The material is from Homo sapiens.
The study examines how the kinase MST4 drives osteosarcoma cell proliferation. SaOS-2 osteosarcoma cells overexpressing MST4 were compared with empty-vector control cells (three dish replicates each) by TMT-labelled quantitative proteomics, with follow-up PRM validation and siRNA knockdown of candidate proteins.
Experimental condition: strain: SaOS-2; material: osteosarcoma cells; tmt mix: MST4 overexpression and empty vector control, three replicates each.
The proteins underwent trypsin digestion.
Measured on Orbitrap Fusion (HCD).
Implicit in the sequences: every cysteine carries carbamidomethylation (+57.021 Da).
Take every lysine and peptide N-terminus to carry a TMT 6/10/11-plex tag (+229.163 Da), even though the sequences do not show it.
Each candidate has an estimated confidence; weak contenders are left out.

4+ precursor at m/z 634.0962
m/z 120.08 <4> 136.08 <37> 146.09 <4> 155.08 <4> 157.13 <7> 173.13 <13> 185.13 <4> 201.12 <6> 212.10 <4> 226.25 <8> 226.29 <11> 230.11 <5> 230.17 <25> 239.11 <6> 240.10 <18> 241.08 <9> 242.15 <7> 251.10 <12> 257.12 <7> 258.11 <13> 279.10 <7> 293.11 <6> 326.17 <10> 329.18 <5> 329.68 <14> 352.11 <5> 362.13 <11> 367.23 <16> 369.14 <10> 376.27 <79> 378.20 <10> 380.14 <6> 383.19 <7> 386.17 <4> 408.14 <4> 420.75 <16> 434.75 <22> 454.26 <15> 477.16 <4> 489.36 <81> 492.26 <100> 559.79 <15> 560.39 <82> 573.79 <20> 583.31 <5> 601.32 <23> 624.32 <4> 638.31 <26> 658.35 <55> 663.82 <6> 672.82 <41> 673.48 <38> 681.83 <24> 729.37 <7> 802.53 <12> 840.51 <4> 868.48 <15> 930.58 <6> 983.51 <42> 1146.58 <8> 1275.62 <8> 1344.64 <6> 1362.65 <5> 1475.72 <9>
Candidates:
- HSFGPLDYESLQQELALK	99%
Molecular formula: C110[13C]8H183N25[15N]2O34
Theoretical neutral mass: 2532.3630 Da
Source protein: Isoform 3 of Glutaminase kidney isoform, mitochondrial (GLS, O94925-3)
Location: 551-568
Species: Homo sapiens
Peak identities:
- imm(F), 120.08
- imm(Y), 136.08
- internal GP, 155.08
- internal LA-CO, 157.13
- internal SL-CO, 173.13
- internal LA, 185.13
- internal SL, 201.12
- internal QE-CO, 230.11
- whole tag, 230.17
- internal QE-H2O, 240.10
- internal LQ, 242.15
- internal DY-CO, 251.10
- internal QQ, 257.12
- internal QE, 258.11
- internal DY, 279.10
- internal YE, 293.11
- internal PLD, 326.17
- internal SLQ, 329.18
- b4++, 329.68
- internal YES-H2O, 362.13
- b1, 367.23
- y1, 376.27
- b5++, 378.20
- internal YES, 380.14
- internal GPLD, 383.19
- internal QQE, 386.17
- internal DYE, 408.14
- b6++, 434.75
- b2, 454.26
- y2, 489.36
- b7++, 492.26
- y3, 560.39
- b8++, 573.79
- b3-H2O, 583.31
- b3, 601.32
- b9++, 638.31
- b4, 658.35
- b10-H2O++, 672.82
- y4, 673.48
- b10++, 681.83
- b11-H2O++, 729.37
- b6, 868.48
- y6, 930.58
- b7, 983.51
- b8, 1146.58
- b9, 1275.62
- b10-H2O, 1344.64
- b10, 1362.65
- b11, 1475.72